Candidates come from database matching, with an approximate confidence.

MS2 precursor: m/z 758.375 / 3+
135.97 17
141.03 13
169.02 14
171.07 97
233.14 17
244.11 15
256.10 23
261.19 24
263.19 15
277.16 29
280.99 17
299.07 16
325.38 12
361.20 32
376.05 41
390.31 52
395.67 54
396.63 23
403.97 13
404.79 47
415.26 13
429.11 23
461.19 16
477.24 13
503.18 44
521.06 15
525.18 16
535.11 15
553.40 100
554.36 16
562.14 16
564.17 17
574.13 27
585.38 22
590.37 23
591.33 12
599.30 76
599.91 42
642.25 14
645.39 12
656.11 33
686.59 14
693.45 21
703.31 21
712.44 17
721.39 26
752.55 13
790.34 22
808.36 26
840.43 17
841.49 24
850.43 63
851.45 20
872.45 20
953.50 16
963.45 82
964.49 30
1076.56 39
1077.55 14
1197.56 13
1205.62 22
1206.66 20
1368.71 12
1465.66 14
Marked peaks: 590.37 (y(5)) | 850.43 (y(7)) | 963.45 (y(8)) | 1076.56 (y(9)) | 1205.62 (y(10)) | 1368.71 (y(11)) | 1465.66 (y(12)) | 553.40 (b(5)) | 277.16 (b(5) 2+) | 721.39 (b(7)) | 361.20 (b(7) 2+) | 808.36 (b(8)) | 404.79 (b(8) 2+) | 535.11 (b(10) 2+) | 1197.56 (b(11)) | 599.30 (b(11) 2+) | 656.11 (b(12) 2+) | 712.44 (b(13) 2+) | 562.14 (b(15) 3+) | 790.34 (b(8)-H2O) | 244.11 (a(2)) | 703.31 (y(6) or b(7)-H2O) | 752.55 (prec-H2O 3+) | 135.97 (imm(Y)) | 554.36 (b(5) isotope) | 851.45 (y(7) isotope) | 964.49 (y(8) isotope) | 1077.55 (y(9) isotope) | 1206.66 (y(10) isotope)
Best candidate: RDSGHPASPYEIIFLRDS[Formyl]QG
How sure: leaning, 80%
Neutral mass: 2272.103 Da

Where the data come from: Source organism: Sus scrofa domesticus. The sample: strain: Duroc; material: seminal plasma extracellular vesicles; method: nano-LC C18, Orbitrap Fusion Lumos, positive mode, data-dependent acquisition. Enzyme used for proteolysis: trypsin. MS2 fragmentation method: HCD. Fragment masses are of low resolution, good to about 0.5 m/z.